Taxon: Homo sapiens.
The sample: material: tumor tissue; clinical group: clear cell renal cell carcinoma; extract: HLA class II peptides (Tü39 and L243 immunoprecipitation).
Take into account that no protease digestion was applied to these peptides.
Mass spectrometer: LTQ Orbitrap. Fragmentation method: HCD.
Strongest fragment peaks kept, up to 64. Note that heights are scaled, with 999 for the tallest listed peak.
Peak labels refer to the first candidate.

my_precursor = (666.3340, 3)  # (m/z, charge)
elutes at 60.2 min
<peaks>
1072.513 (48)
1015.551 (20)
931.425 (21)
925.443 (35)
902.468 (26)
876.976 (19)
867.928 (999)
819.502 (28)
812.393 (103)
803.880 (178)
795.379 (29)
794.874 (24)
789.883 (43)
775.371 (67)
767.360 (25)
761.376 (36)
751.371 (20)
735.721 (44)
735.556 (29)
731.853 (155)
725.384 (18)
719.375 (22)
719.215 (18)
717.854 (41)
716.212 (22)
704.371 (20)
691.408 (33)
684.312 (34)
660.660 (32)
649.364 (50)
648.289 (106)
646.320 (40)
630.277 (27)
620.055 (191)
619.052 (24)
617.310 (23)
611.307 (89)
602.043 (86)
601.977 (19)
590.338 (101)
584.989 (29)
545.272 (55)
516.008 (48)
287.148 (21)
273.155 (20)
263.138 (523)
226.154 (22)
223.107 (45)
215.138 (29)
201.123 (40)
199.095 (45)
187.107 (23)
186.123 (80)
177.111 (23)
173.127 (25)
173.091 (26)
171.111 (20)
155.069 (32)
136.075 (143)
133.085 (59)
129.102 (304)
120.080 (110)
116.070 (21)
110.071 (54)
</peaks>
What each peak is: 263.14 y2 +PF | 545.27 b9²⁺ | 731.85 b12²⁺ +PFE | 775.37 b13²⁺ +S | 803.88 b14²⁺ +G | 867.93 b15²⁺ +K | 646.32 y6-H2O | 925.44 b8-NH3 | 1072.51 b9-NH3 | 794.87 b14-H2O²⁺ | 660.66 p-NH3³⁺ | 186.12 internal GK | 187.11 internal SV | 226.15 internal KP | 273.16 internal SGK | 120.08 Imm-F | 795.38 b14-H2O²⁺ isotope
Sequences that fit: {"GREERQSVFPFESGKPF": 0.90}
Mods: none | Calculated mass: 1995.9803 Da | Mass error: -0.1 ppm | Measured neutral mass: 1995.980 Da